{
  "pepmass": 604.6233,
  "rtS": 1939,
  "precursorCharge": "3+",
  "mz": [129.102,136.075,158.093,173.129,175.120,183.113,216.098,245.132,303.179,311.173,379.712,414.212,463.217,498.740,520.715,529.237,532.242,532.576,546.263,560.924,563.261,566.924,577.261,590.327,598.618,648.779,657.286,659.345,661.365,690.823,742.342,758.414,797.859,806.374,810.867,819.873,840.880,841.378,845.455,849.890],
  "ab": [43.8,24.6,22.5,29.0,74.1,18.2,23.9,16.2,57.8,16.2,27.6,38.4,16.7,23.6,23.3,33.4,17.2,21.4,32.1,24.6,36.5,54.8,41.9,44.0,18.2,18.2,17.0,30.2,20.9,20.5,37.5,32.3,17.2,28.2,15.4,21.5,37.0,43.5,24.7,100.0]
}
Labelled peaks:
158.093	y1-17
173.129	a2
175.120	y1
183.113	b2-18
216.098	int(SQ)
303.179	y3
311.173	b3-18
414.212	y4-18
529.237	y5-17
546.263	y5
566.924	y16^3
577.261	b11^2
598.618	p-18^3
648.779	y12-17^2
657.286	y12^2
659.345	y6
690.823	b13^2
742.342	y14^2
797.859	y15-17^2
806.374	y15^2
810.867	b16-17^2
840.880	y16-18^2
841.378	y16-17^2
849.890	y16^2
Candidate peptides:
  ISQAVHAAHAEINEAGR, carrying a calcium ion in place of two protons (+37.947 Da) at an undetermined site: 0.90
Protein match: Ovalbumin (SERPINB14, P01012)
Location: 324-340
Neutral mass: 1810.848 Da

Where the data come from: Source species: Homo sapiens. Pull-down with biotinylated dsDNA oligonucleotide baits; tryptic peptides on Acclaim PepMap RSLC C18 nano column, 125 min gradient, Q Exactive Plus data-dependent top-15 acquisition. Proteins were digested with trypsin. For these spectra the fragmentation method was HCD.